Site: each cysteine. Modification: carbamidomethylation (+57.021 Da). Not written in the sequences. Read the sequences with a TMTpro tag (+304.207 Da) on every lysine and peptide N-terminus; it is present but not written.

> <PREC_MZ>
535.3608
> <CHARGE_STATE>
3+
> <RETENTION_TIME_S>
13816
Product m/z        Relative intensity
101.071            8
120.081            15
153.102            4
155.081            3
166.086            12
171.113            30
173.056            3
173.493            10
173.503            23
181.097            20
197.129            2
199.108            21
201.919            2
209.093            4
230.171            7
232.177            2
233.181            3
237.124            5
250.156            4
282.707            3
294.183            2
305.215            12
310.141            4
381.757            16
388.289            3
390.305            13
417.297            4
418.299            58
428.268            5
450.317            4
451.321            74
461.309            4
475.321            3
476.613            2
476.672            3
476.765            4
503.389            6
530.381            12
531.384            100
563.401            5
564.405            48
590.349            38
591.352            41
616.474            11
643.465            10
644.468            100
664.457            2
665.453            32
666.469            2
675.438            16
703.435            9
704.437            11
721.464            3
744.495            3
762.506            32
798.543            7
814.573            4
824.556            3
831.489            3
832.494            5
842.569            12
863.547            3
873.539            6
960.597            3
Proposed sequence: LLLPTPTIK [confident, 99%]
Modified residues: only the fixed ones; Chemical formula: C64[13C]14H136N12[15N]4O18; Calculated monoisotopic mass: 1603.0570 Da; Precursor error: +2.2 ppm; Bond coverage: 8 of 8; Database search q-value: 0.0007; From protein: Cell division cycle and apoptosis regulator protein 1 (Ccar1, Q8CH18); Position in protein: 1000-1008; Protein's organism: Mus musculus; Observed mass: 1603.061 Da; Residues the ladder does not order: none
Identified fragments:
  171.113 internal PT-CO
  181.097 internal PT-H2O
  199.108 internal PT
  282.707 y_2²⁺
  305.215 whole tag
  381.757 y_4²⁺
  390.305 a_1
  418.299 b_1
  451.321 y_1
  503.389 a_2
  531.384 b_2
  564.405 y_2
  616.474 a_3
  644.468 b_3
  665.453 y_3
  744.495 y_4-H2O
  762.506 y_4
  814.573 a_5
  824.556 b_5-H2O
  842.569 b_5
  863.547 y_5

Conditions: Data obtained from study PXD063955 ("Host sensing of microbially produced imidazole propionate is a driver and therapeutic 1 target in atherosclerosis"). Taxonomy: Mus musculus. Enzymatic digestion was performed using trypsin. Spectra were acquired by HCD fragmentation; the instrument was Orbitrap Fusion.